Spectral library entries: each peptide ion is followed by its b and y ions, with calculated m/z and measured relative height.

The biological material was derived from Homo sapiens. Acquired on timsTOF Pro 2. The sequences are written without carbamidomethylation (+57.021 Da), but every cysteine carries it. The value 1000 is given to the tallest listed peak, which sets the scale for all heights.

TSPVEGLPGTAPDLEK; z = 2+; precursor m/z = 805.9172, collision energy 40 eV
286.140 167 <b3>
385.208 174 <b4>
389.239 131 <y3>
504.266 180 <y4>
514.251 243 <b5>
571.272 111 <b6>
601.319 197 <y5>
672.356 318 <y6>
684.356 587 <b7>
773.404 200 <y7>
830.425 252 <y8>
927.478 1000 <y9>
939.478 256 <b10>
1010.515 187 <b11>
1040.562 190 <y10>
1097.584 233 <y11>
1226.626 180 <y12>
1325.695 223 <y13>
1335.679 184 <b14>
1422.747 187 <y14>

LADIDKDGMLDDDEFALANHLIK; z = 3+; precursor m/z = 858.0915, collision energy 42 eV
300.155 583 <b3>
373.281 417 <y3>
413.239 604 <b4>
510.340 403 <y4>
513.808 583 <y9^2>
528.266 856 <b5>
578.330 690 <y10^2>
624.383 439 <y5>
651.798 468 <b12^2>
656.361 475 <b6>
693.357 698 <y12^2>
695.420 547 <y6>
750.870 417 <y13^2>
771.388 460 <b7>
773.833 655 <b14^2>
807.412 619 <y14^2>
808.504 863 <y7>
828.410 734 <b8>
847.367 698 <b15^2>
879.541 957 <y8>
882.885 554 <b16^2>
901.443 554 <y16^2>
939.427 496 <b17^2>
959.450 669 <b9>
1023.004 611 <y18^2>
1026.609 669 <y9>
1072.534 367 <b10>
1080.518 993 <y19^2>
1100.497 396 <b20^2>
1137.060 1000 <y20^2>
1155.652 338 <y10>
1157.039 288 <b21^2>
1187.561 302 <b11>
1194.573 676 <y21^2>
1213.581 690 <b22^2>
1385.706 137 <y12>
1417.615 381 <b13>
1500.733 338 <y13>
1546.658 547 <b14>
1693.726 410 <b15>

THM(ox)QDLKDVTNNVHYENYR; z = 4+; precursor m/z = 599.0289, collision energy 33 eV
239.114 374 <b2>
386.149 448 <b3>
441.199 414 <y6^2>
452.225 224 <y3>
490.733 500 <y7^2>
514.208 500 <b4>
581.268 598 <y4>
593.282 213 <b10^2>
604.776 333 <y9^2>
629.235 609 <b5>
650.304 379 <b11^2>
655.300 379 <y10^2>
704.834 667 <y11^2>
707.325 489 <b12^2>
742.319 408 <b6>
744.331 460 <y5>
762.347 328 <y12^2>
826.395 345 <y13^2>
881.390 1000 <y6>
882.937 615 <y14^2>
980.458 339 <y7>
1084.509 241 <b9>
1208.544 621 <y9>
1309.592 431 <y10>

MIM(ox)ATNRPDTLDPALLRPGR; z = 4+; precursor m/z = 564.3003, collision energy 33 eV
245.132 231 <b2>
329.193 100 <y3>
392.167 120 <b3>
440.280 1000 <y8^2>
463.204 109 <b4>
466.228 73 <b8^2>
485.294 107 <y4>
497.793 150 <y9^2>
574.265 137 <b10^2>
598.378 92 <y5>
604.859 145 <y11^2>
662.373 180 <y12^2>
688.321 109 <b12^2>
711.462 102 <y6>
879.552 88 <y8>
994.579 100 <y9>
1107.663 55 <y10>
1147.523 81 <b10>

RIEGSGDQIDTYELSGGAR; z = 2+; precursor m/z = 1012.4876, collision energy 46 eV
560.315 783 <y6>
600.310 904 <b6>
715.337 855 <b7>
953.469 1000 <y9>
956.480 301 <b9>
1309.638 650 <y12>
1335.618 289 <b12>
1464.660 711 <b13>

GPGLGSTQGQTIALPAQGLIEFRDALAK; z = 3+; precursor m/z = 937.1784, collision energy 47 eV
212.103 646 <b3>
325.187 631 <b4>
382.208 534 <b5>
402.271 466 <y4>
469.241 406 <b6>
517.298 323 <y5>
570.288 384 <b7>
588.343 662 <y10^2>
616.854 654 <y11^2>
673.399 767 <y6>
680.883 68 <y12^2>
698.347 474 <b8>
716.401 451 <y13^2>
764.928 805 <y14^2>
820.468 338 <y7>
821.470 158 <y15^2>
856.988 1000 <y16^2>
883.427 83 <b10>
913.530 752 <y17^2>
949.510 301 <y8>
964.054 496 <y18^2>
984.474 481 <b11>
1028.083 481 <y19^2>
1056.594 594 <y20^2>
1062.594 384 <y9>
1097.559 293 <b12>
1120.624 474 <y21^2>
1168.596 519 <b13>
1171.147 414 <y22^2>
1175.678 534 <y10>
1204.632 361 <b24^2>
1232.700 542 <y11>
1240.151 241 <b25^2>
1243.174 684 <y24^2>
1281.680 481 <b14>
1328.227 511 <y26^2>
1332.211 910 <b27^2>
1360.758 346 <y12>
1431.795 331 <y13>
1528.848 293 <y14>

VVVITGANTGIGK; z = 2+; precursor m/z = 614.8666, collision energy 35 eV
298.213 673 <b3>
374.240 211 <y4>
411.297 143 <b4>
475.287 510 <y5>
569.366 238 <b6>
589.330 252 <y6>
660.367 524 <y7>
717.389 1000 <y8>
818.437 796 <y9>
931.521 694 <y10>
1030.589 898 <y11>
1129.658 388 <y12>

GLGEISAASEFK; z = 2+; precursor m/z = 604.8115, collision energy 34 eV
228.134 487 <b3>
510.256 557 <y4>
557.293 609 <b6>
581.293 730 <y5>
652.330 1000 <y6>
739.362 678 <y7>
852.446 322 <y8>
981.489 322 <y9>
1038.510 748 <y10>